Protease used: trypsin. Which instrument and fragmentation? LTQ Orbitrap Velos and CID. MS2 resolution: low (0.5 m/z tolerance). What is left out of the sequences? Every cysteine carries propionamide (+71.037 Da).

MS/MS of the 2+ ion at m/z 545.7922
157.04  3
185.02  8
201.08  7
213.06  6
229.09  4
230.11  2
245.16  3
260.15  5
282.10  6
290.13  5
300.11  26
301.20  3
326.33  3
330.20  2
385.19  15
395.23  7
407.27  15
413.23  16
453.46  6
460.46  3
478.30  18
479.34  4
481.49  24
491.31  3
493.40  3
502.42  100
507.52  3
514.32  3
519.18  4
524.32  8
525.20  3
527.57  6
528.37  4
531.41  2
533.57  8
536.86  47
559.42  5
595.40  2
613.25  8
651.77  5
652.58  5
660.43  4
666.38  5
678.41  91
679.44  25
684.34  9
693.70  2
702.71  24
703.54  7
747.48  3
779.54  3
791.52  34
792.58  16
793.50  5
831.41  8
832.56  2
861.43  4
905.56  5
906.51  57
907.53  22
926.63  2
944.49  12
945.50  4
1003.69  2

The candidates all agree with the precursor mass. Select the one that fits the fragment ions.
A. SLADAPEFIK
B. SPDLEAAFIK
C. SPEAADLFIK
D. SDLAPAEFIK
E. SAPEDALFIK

Answer: B
b and y ions with a match: 8 for A, 16 for B, 11 for C, 7 for D and 8 for E.

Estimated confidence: 0.99
Interpreted peaks: 157.04 (a2) | 185.02 (b2) | 260.15 (y2) | 282.10 (b3-18) | 300.11 (b3) | 385.19 (a4) | 395.23 (b4-18) | 407.27 (y3) | 413.23 (b4) | 478.30 (y4) | 479.34 (y4 iso1) | 502.42 (y9^2+) | 524.32 (b5-18) | 525.20 (b5-18 iso1) | 536.86 (parent-18^2+) | 613.25 (b6) | 660.43 (y6-18) | 666.38 (b7-18) | 678.41 (y6) | 679.44 (y6 iso1) | 684.34 (b7) | 791.52 (y7) | 792.58 (y7 iso1) | 831.41 (b8) | 832.56 (b8 iso1) | 906.51 (y8) | 907.53 (y8 iso1) | 944.49 (b9) | 945.50 (b9 iso1) | 1003.69 (y9)